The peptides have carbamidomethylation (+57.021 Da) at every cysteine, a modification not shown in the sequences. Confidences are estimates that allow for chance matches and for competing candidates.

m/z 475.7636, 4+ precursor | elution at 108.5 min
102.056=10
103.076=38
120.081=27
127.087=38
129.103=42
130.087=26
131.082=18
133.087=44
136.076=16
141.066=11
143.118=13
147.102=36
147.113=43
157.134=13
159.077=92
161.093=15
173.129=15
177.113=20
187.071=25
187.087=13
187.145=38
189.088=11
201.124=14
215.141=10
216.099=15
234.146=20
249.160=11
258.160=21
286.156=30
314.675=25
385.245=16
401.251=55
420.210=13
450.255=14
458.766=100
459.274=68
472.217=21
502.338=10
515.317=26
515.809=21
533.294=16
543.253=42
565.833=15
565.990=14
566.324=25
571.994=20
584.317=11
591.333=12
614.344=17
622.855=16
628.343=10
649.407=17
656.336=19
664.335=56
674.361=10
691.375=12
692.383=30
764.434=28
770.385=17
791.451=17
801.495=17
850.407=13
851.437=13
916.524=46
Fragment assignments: [(147.113, "y1+ +K"), (234.146, "y2+ +S"), (801.495, "y7+"), (401.251, "y7++"), (916.524, "y8+ +N(+0.98)"), (458.766, "y8++"), (565.833, "y10++ +TL"), (622.855, "y11++ +N"), (571.994, "y15+++"), (187.071, "b2+ +DA"), (472.217, "b4+ +ER"), (543.253, "b5+ +A"), (656.336, "b6+ +I"), (770.385, "b7+ +N"), (129.103, "y1-H2O+"), (130.087, "y1-NH3+"), (450.255, "y8-NH3++"), (614.344, "y11-NH3++"), (159.077, "a2+"), (628.343, "a6+"), (102.056, "immonium E")]
Hits:
1. DAERAINTLN(+0.98)GLRLQSK (almost certain)
Monoisotopic mass: 1899.0174 Da | Intensity explained: 42% | Organism: Homo sapiens | Order not shown by the fragments: D1-A2, E3-R4, T8-L9, G11-Q15

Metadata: The sample was obtained from Homo sapiens. Conditions of this sample: material: colorectal tissue, microdissected cells (FFPE); clinical group: cancer. The digestion used trypsin. Fragmentation method: HCD.